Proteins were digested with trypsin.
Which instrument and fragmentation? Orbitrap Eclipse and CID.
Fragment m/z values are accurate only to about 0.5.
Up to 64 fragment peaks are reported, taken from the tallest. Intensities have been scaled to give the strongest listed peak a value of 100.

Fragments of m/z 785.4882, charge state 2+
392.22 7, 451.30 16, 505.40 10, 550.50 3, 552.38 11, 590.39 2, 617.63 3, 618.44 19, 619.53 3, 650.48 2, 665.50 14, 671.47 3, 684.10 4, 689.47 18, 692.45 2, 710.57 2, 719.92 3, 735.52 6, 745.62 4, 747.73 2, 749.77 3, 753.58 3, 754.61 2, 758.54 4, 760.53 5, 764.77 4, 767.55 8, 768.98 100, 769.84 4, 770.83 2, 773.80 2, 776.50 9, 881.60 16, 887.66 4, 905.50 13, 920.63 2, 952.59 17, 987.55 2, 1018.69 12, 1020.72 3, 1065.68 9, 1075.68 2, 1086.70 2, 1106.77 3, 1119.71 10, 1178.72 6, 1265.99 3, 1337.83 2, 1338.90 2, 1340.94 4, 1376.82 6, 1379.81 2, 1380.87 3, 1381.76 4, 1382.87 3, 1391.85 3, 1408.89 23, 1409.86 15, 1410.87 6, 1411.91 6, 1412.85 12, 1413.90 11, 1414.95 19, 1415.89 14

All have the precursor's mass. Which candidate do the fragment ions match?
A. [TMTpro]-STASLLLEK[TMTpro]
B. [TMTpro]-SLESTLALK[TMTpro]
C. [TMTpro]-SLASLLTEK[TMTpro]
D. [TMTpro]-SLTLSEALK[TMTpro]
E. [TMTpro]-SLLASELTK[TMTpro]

E. The b and y ions that match come to 5 for A, 6 for B, 7 for C, 8 for D and 15 for E.

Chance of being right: 99%
Ion assignments: b1 = 392.22, y1 = 451.30, b2 = 505.40, y2 = 552.38, a3 = 590.39, b3 = 618.44, b3 isotope = 619.53, y3 = 665.50, b4-H2O = 671.47, b4 = 689.47, b5-H2O = 758.54, y5 = 881.60, b6-H2O = 887.66, b6 = 905.50, y6 = 952.59, b7 = 1018.69, y7 = 1065.68, b8 = 1119.71, y8 = 1178.72